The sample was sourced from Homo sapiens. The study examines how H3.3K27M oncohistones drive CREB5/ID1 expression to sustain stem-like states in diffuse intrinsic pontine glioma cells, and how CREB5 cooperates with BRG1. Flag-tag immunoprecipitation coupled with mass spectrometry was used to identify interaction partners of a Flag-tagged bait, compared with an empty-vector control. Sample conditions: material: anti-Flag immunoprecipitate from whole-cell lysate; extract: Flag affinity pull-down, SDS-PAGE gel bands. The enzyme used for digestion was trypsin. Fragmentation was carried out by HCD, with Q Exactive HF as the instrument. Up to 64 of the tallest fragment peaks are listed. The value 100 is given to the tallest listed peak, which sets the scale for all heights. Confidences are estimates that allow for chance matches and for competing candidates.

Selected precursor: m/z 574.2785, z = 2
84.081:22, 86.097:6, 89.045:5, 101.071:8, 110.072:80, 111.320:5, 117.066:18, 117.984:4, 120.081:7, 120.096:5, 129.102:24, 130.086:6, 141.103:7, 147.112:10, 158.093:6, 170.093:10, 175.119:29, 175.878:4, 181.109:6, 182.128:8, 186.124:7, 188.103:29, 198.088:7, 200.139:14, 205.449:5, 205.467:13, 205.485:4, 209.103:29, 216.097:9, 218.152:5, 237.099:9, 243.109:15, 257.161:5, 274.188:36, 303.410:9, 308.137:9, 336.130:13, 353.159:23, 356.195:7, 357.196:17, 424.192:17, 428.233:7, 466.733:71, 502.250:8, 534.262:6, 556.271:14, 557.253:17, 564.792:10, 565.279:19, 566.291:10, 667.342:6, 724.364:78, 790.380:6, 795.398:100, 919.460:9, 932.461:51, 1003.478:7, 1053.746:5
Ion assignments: 175.119 y1 +R | 274.188 y2 +V | 566.291 y4 +YE | 667.342 y5 +T | 724.364 y6 +G | 795.398 y7 +A | 932.461 y8 +H | 466.733 y8++ | 502.250 y9++ +A | 216.097 b2 +[Carbamidomethyl]-SA | 353.159 b3 +H | 424.192 b4 +A | 158.093 y1-NH3 | 257.161 y2-NH3 | 198.088 b2-H2O | 117.066 a1 | 188.103 a2 | 565.279 precursor-H2O++ | 181.109 AH-CO internal | 209.103 AH internal | 110.072 imm. H
Possible sequences:
#1 [Carbamidomethyl]-SAHAGTYEVR (confidence 0.90)
PTMs: carbamidomethylation on the N-terminus
Chemical formula: C48H74N16O17
Monoisotopic mass: 1146.5418 Da
Backbone bonds with an ion: 8 of 9
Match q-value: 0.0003
Protein: Translocon-associated protein subunit delta (SSR4, P51571)
Protein positions: 96-105
Order not fixed by the main ion series: Y7-E8